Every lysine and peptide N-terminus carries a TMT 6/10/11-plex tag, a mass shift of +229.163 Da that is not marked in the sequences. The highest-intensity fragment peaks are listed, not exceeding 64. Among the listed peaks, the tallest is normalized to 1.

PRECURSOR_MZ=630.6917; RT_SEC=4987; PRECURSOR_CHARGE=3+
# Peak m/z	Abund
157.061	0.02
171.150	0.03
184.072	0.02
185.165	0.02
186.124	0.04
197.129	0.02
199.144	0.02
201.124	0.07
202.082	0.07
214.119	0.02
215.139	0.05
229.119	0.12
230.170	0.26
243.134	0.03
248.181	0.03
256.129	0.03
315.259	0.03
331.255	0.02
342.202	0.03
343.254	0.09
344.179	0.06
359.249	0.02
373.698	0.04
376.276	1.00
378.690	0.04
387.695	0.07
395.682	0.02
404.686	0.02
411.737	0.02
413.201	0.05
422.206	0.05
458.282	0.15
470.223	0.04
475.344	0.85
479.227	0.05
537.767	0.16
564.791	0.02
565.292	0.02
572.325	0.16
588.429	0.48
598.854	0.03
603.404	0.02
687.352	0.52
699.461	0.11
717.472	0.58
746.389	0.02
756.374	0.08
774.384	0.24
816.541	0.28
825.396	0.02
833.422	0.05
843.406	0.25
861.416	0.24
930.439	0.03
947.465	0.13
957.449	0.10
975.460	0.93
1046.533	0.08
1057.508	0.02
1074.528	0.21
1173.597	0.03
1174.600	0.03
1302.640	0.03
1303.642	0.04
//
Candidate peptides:
* LDNDSSNVVELVK [0.99]
Elemental formula: C76[13C]8H142N18[15N]2O28
Matched intensity: 89%
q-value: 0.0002
Protein's organism: Drosophila melanogaster
Matched peaks: 171.15 int VV-28; 184.07 int SN-18; 186.12 int NV-28; 199.14 int VV; 201.12 int VE-28; 202.08 int SN; 214.12 int NV; 215.14 int EL-28; 229.12 int VE; 230.17 intact tag; 243.13 int EL; 315.26 a1; 342.20 int VEL; 343.25 b1; 359.25 y1-17; 376.28 y1; 458.28 b2; 475.34 y2; 572.33 b3; 588.43 y3; 687.35 b4; 699.46 y4-18; 717.47 y4; 746.39 a5; 756.37 b5-18; 774.38 b5; 816.54 y5; 833.42 a6; 843.41 b6-18; 861.42 b6; 947.47 a7; 957.45 b7-18; 975.46 b7; 1046.53 a8; 1057.51 b8-17; 1074.53 b8; 1173.60 b9; 1174.60 b9 M+1; 1302.64 b10; 1303.64 b10 M+1

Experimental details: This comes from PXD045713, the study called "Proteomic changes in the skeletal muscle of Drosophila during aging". The biological material was derived from Drosophila melanogaster. Recorded for this sample: run type: fraction series; strain: w1118; material: thorax (skeletal muscle), male; mixed conditions: age 1 week and 8 weeks; fraction: 12. The digesting enzyme was trypsin. Instrument = Orbitrap Fusion; fragmentation = HCD.